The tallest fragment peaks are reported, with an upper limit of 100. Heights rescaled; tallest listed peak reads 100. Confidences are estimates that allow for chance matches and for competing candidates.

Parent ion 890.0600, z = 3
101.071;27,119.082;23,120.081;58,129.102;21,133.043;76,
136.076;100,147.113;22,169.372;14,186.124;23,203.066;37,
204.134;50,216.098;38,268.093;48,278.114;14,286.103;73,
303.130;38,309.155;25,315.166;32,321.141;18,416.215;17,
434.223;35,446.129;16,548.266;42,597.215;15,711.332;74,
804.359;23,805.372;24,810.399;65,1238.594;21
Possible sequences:
  DSTC(+57.02)PPNGYFQYNTNVVYNTEGK, probability 0.90
Error: +1.3 ppm | Intensity explained: 81% | Bonds covered: 8 of 22 | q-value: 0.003 | Order not fixed by the main ion series: D1-S2, T3-Y12, N13-V16, T20-E21
Identified fragments:
147.113	y1
204.134	y2
434.223	y4
548.266	y5
711.332	y6
810.399	y7
1238.594	y11
203.066	b2
129.102	y1-H2O
186.124	y2-H2O
315.166	y3-H2O
416.215	y4-H2O
286.103	b3-H2O
446.129	b4-H2O
216.098	int. NT
278.114	int. YN
309.155	int. PPN
101.071	Imm-Q
120.081	Imm-F
133.043	Imm-C(cam)
136.076	Imm-Y

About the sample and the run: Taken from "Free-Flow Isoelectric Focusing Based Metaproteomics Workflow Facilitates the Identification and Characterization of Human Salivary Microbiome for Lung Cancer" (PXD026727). Cleavage enzyme: trypsin. Fragment spectra were generated by HCD and measured on Q Exactive Plus.